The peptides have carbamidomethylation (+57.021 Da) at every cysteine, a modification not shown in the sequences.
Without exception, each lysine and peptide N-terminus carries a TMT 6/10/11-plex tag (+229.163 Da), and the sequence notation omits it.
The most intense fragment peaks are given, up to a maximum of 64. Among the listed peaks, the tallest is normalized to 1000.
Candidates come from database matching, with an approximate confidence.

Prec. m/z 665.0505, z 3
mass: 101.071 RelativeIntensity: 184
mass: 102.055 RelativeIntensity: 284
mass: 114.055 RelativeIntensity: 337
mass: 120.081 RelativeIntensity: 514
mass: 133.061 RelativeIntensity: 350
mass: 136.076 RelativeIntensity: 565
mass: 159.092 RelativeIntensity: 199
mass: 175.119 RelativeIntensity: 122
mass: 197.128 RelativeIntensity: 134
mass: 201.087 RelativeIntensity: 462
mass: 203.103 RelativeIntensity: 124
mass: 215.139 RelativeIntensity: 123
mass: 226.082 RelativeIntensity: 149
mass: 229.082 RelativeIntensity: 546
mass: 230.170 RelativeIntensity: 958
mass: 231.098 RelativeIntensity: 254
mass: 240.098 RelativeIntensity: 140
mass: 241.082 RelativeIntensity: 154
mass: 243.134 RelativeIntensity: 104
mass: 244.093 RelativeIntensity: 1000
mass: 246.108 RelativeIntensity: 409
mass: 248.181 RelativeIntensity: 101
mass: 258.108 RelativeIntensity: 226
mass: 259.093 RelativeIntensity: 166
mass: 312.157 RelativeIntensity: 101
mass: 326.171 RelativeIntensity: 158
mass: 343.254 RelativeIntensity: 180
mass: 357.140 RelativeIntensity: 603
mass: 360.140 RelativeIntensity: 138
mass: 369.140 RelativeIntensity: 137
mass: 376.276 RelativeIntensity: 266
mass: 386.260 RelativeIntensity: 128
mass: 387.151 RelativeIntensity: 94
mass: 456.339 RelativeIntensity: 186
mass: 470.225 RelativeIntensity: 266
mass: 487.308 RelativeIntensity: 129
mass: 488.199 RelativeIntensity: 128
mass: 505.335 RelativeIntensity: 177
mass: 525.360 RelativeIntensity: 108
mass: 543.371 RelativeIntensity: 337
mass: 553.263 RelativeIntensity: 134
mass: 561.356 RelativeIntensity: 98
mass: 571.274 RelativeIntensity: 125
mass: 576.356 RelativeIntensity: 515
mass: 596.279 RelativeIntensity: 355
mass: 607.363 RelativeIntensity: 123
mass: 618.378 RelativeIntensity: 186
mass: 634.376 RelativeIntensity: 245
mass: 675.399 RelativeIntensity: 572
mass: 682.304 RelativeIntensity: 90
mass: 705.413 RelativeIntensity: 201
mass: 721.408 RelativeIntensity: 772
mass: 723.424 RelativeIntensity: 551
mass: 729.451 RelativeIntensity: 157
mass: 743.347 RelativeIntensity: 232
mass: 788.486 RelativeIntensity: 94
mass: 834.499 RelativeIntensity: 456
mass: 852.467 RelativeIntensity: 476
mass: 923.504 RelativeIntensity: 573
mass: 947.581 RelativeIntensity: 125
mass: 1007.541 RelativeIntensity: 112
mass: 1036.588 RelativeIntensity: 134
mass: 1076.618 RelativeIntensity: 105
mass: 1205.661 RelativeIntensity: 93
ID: YTLNILEEIGGGQK (prob. 99%)
Modifications: only the fixed ones
Molecular formula: C84[13C]8H151N19[15N]2O27
Precursor error: -0.0 ppm
Bond coverage: 10 of 13
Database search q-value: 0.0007
Measured neutral mass: 1992.130 Da
Residues whose order the peaks leave open: Y1-L3, G12-Q13
Fragment assignments: 230.170: whole tag, 721.408: b4, 675.399: y5, 136.076: Y immonium, 834.499: b5, 102.055: E immonium, 376.276: y1, 618.378: y4, 101.071: Q immonium, 487.308: y2-17, 947.581: b6, 607.363: b3, 1076.618: b7, 561.356: y3, 788.486: y6, 1205.661: b8

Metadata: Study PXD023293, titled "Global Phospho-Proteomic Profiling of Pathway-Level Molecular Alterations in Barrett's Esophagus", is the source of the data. Sample organism: Homo sapiens. Conditions of this sample: material: esophageal biopsy; multiplexed: Barrett's esophagus, paired adjacent normal and non-Barrett's control biopsies. The peptides result from digestion with trypsin. What were the spectra measured on? Q Exactive HF-X. Note that fragments of known charge are reported as if singly charged.